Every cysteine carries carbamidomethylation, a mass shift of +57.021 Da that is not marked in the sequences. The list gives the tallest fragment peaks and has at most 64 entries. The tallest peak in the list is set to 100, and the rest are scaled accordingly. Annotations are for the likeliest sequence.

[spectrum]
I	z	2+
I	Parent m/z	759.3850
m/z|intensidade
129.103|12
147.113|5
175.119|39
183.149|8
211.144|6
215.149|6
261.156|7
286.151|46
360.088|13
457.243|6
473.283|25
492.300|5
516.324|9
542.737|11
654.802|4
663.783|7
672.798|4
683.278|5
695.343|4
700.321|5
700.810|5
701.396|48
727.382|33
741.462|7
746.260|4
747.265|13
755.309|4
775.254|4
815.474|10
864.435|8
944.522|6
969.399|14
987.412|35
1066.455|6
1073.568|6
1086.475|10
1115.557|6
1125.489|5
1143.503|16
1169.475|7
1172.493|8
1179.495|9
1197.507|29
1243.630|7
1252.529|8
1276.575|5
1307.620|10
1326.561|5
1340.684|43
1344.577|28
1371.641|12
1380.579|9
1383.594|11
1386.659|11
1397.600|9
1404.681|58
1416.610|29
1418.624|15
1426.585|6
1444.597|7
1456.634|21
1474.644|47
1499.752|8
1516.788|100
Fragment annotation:
  147.113 y1 +K
  261.156 y2 +N
  516.324 y4 +RV
  815.474 y7 +IAD
  944.522 y8 +E
  1073.568 y9 +E
  1307.620 y11 +SM[+15.9949]
  1404.681 y12 +P
  211.144 b2 +IP
  1371.641 b12
  129.103 y1-H2O
  1243.630 y11-CH4SO
  1340.684 y12-CH4SO
  1386.659 y12-H2O
  183.149 a2
  727.382 prec-CH4SO^2
Potential peptides:
1. IPSM[+15.9949]EEIADRVNK | 99%
Chemical formula: C63H108N18O23S; Calculated monoisotopic mass: 1516.7555 Da; Mass error: -0.1 ppm; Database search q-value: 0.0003; Species: Brachypodium distachyon; Observed mass: 1516.755 Da

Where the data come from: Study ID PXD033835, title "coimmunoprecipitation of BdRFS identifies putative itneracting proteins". The sample derives from Brachypodium distachyon. Recorded for this sample: material: leaf; health: healthy; extract: co-immunoprecipitation eluate, in-gel trypsin digest. The digestion used trypsin. Recorded on Q Exactive HF. Fragment peaks have been charge-reduced to 1+ wherever their charge could be determined.